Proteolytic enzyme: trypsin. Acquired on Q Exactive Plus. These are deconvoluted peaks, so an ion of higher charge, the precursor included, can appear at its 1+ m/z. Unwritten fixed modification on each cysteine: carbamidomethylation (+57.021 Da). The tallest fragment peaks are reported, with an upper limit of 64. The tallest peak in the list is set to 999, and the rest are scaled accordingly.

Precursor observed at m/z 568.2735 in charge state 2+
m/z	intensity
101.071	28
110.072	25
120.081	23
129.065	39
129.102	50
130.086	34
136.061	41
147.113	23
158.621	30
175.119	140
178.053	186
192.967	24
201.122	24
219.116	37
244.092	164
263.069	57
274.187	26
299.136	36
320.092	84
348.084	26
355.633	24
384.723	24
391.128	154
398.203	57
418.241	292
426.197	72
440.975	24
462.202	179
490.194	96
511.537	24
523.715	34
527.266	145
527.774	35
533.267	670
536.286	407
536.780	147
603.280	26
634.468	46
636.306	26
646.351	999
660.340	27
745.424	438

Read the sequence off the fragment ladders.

Precursor neutral mass is 1134.532 Da (m/z 568.2735, charge state 2+).

y series from the C-terminal end, starting value H2O + H+ (19.018):
y1 175.119: +156.101 = R
y2 274.187: +99.068 = V
y4 418.241: +144.054 = maybe G + S; order not shown
y5 533.267: +115.026 = D
y6 646.351: +113.084 = L/I
y7 745.424: +99.073 = V
Interval from the last y ion to the full peptide (MH+): 390.12 = an unread stretch

b ladder, starting at 1.007 for a proton, read from the N-terminus:
b? 129.065: +128.058 = maybe Q, or A + G; order not shown
b? 244.092: +115.027 = D
b? 391.128: +147.036 = M(+15.99)
b? 490.194: +99.066 = V
b? 603.280: +113.086 = L/I

So far the sequence reads [128.058 Da]DM(ox)VLD[144.054 Da]VR, with masses in place of the unread parts. Read L as L or I.

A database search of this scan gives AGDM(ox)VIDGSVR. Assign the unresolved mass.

Gap 128.058 -> AG (128.059)
Gap 144.054 -> GS (144.053)
Whole peptide: calculated 1134.534 Da, measured 1134.532.

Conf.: 99%
Labelled peaks: y6 (646.351); y5 (533.267); y7 (745.424); y4 (418.241); a5 (462.202); b3 (244.092); b4 (391.128); y1 (175.119); b5 (490.194); int. GDM(ox) (320.092); b5-CH4SO (426.197); int. DM(ox) (263.069); b2 (129.065); a2 (101.071); b6 (603.280); y2 (274.187)